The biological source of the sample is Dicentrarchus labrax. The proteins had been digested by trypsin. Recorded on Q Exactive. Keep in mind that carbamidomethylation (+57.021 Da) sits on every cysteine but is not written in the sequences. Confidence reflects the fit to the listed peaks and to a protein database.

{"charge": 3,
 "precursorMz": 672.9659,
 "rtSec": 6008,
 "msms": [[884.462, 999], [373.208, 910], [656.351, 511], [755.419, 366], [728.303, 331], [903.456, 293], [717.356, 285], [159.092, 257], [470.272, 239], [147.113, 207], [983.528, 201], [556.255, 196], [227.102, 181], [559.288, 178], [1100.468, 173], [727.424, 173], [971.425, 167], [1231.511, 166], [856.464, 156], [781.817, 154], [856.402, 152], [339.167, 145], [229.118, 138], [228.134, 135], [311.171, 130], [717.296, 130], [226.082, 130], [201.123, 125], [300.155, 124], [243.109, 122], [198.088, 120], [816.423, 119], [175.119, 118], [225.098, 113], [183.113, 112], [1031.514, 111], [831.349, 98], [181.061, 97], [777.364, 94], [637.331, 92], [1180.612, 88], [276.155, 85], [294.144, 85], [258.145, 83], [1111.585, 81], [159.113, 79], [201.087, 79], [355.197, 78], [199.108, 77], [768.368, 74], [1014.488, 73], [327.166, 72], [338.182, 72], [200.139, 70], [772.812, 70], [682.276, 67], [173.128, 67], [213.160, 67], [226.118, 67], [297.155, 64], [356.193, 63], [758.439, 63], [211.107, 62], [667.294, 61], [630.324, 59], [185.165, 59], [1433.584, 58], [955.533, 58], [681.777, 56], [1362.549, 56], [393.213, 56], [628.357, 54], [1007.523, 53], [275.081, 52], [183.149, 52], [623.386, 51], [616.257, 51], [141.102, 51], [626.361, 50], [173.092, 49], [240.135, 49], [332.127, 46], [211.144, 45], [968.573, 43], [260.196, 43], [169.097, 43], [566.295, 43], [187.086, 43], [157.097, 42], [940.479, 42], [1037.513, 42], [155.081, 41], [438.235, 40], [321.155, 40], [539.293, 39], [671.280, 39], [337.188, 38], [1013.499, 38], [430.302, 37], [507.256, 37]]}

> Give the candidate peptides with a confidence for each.
QNIVEAMMEDKGDSMYR
Chance of being right: 99%

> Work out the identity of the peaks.
728.303 is y6, 556.255 is y4, 1100.468 is y9, 971.425 is y8, 1231.511 is y10, 781.817 is y13^2+, 856.402 is y7, 339.167 is b3-NH3, 717.296 is y12^2+, 226.082 is b2-NH3, 300.155 is int. VEA, 243.109 is b2, 175.119 is y1, 225.098 is b2-H2O, 831.349 is y14^2+, 637.331 is b6-H2O, 768.368 is b7-H2O, 338.182 is y2, 772.812 is y13-H2O^2+, 682.276 is y11^2+ isotope, 356.193 is b3, 667.294 is p-NH3^3+, 1433.584 is y12, 681.777 is y11^2+, 1362.549 is y11, 616.257 is y10^2+, 332.127 is int. EAM, 566.295 is b5-H2O, 438.235 is b4-NH3, 321.155 is y2-NH3, 671.280 is y5

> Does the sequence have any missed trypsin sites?
Yes; the enzyme missed 1, after K11.